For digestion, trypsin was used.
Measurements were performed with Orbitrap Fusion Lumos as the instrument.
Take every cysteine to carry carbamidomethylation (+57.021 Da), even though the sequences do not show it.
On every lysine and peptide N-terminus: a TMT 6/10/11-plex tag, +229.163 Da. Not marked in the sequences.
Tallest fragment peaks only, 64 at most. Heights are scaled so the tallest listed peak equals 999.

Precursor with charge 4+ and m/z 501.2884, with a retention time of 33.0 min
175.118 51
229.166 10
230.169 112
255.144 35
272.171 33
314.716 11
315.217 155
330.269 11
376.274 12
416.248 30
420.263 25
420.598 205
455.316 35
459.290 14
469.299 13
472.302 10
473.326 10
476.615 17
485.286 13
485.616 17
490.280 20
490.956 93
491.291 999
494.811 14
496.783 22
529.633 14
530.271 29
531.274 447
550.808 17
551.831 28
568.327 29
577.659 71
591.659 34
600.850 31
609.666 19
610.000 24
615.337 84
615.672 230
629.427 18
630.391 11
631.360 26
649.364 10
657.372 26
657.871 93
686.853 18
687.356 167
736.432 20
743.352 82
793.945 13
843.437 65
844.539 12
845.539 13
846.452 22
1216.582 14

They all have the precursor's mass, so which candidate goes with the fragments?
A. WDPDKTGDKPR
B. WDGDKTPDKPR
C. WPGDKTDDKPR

WDPDKTGDKPR, choice A.

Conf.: high
Ions assigned:
- 175.12: y1
- 272.17: y2
- 629.43: y3
- 315.22: y3(2+)
- 630.39: y7(2+)
- 420.60: y7(3+)
- 736.43: y9(2+)
- 491.29: y9(3+)
- 793.95: y10(2+)
- 529.63: y10(3+)
- 416.25: b1
- 531.27: b2
- 743.35: b4
- 550.81: b5(2+)
- 687.36: b8(2+)
- 577.66: b9(3+)
- 255.14: y2-NH3
- 496.78: p-H2O(4+)
- 455.32: internal KP
- 631.36: internal DKTG
- 843.44: internal PDKTGD
- 230.17: tag ion